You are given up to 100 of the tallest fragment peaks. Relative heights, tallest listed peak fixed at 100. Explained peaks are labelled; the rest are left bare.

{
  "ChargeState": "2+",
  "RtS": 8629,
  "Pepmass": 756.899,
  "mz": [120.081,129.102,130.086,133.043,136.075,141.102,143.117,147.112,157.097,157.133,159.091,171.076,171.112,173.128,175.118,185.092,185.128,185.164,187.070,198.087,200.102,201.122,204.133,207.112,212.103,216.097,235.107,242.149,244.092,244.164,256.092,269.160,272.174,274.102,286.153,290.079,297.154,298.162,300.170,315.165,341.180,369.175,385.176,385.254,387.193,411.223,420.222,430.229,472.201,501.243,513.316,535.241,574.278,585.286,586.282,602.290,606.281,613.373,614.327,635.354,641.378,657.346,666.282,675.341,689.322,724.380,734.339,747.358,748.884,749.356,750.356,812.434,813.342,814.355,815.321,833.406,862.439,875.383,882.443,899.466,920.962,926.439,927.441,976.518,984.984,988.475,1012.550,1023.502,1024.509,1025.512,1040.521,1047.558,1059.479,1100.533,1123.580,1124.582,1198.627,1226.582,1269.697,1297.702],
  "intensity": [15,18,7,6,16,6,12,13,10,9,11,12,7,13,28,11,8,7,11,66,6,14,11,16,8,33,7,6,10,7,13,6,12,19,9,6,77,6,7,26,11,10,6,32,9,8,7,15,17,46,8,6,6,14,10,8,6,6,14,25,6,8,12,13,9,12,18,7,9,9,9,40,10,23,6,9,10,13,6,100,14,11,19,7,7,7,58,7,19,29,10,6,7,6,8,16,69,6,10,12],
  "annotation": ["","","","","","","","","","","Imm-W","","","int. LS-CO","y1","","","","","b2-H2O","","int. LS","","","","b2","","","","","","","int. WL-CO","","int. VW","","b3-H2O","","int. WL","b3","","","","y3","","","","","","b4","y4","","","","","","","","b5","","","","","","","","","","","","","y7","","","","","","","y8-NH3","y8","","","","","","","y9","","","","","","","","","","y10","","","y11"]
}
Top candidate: (+57.02)-ASVWLSGNQQPLR
Match confidence: likely, 70%
Could also be: none of these (unlikely, 30%)
Observed mass: 1511.783 Da

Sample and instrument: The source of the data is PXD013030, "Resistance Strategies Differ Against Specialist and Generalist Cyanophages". Experimental condition: organism: Synechococcus; treatment: cyanophage infection. Digestion: trypsin. Instrument used: Q Exactive. Fragmentation used: HCD.